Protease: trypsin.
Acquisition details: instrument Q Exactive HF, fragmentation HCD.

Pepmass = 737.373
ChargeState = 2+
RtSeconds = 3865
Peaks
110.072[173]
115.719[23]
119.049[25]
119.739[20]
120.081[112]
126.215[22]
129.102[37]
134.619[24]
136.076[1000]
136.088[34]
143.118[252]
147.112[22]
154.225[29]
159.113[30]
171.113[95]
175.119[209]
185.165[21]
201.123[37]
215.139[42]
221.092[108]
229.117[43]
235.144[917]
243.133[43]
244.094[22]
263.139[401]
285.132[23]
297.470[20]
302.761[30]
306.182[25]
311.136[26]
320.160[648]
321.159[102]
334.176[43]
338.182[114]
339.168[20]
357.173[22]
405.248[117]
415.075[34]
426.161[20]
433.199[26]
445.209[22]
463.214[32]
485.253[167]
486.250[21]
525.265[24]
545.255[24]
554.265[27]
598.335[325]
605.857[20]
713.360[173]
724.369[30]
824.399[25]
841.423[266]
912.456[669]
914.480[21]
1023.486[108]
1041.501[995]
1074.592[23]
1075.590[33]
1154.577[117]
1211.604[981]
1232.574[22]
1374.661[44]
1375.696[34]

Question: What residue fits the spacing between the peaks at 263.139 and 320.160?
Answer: Between the peaks lies a gap of 57.021, matching glycine (G), for which the residue mass is 57.021.

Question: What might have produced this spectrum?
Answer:
1. VYGIEAQDLFYR [99%]

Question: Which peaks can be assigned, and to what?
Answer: 175.119 y1, 338.182 y2, 485.253 y3, 598.335 y4, 713.360 y5, 841.423 y6, 912.456 y7, 1041.501 y8, 1154.577 y9, 1211.604 y10, 1374.661 y11, 263.139 b2, 320.160 b3, 321.159 y2-NH3, 824.399 y6-NH3, 1023.486 y8-H2O, 235.144 a2, 143.118 int GI-CO, 171.113 int GI, 201.123 int DL-CO, 215.139 int IE-CO, 221.092 int YG, 229.117 int DL, 243.133 int IE, 244.094 int QD, 311.136 int FY, 334.176 int YGI, 120.081 immonium F, 136.076 immonium Y

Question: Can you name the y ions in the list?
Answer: y1, y2, y3, y4, y5, y6, y7, y8, y9, y10 and y11.

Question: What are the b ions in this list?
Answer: b2 and b3.

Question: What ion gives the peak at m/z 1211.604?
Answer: Peak at m/z 1211.604, assigned y10: the last 10 residues (GIEAQDLFYR), charge 1+.

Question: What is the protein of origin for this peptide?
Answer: Ryanodine receptor (RyR, Q24498), residues 2603 to 2614.